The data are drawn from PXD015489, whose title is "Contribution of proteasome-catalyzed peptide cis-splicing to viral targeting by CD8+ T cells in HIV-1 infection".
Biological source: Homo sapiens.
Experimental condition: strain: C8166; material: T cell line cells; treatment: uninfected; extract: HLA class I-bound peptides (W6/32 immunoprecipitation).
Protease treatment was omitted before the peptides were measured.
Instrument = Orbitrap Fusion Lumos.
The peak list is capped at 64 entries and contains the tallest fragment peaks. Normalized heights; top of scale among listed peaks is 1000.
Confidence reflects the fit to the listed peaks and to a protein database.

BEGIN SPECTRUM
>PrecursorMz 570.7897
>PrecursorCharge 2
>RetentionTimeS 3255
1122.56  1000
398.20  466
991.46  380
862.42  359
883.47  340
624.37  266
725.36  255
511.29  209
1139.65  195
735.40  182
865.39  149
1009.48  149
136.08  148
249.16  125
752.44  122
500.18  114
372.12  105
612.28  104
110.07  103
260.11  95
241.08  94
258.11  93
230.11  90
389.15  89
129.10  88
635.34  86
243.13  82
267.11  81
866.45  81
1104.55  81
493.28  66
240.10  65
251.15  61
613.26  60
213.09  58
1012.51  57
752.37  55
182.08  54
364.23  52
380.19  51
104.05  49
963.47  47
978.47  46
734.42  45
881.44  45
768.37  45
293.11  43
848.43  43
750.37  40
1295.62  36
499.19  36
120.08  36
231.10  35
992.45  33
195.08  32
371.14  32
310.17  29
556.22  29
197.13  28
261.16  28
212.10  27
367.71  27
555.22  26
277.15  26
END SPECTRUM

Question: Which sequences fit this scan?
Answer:
- QEMQLIHEI: 99%

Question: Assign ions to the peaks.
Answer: 398.20 y3, 511.29 y4, 624.37 y5, 883.47 y7, 1012.51 y8, 258.11 b2, 389.15 b3, 1009.48 b8, 243.13 y2-18, 380.19 y3-18, 493.28 y4-18, 734.42 y6-18, 735.40 y6-17, 367.71 y6-18(2+), 866.45 y7-17, 240.10 b2-18, 241.08 b2-17, 371.14 b3-18, 372.12 b3-17, 499.19 b4-18, 500.18 b4-17, 612.28 b5-18, 613.26 b5-17, 725.36 b6-18, 862.42 b7-18, 991.46 b8-18, 992.45 b8-17, 230.11 a2, 251.15 IH internal, 260.11 MQ internal, 267.11 HE internal, 364.23 LIH internal, 104.05 Imm-M, 110.07 Imm-H
Another precursor seems to contribute: YLDDPDLKY (2+), giving 182.08 y1, 277.15 b2, 310.17 y2, 635.34 y5, 750.37 y6, 865.39 y7, 978.47 y8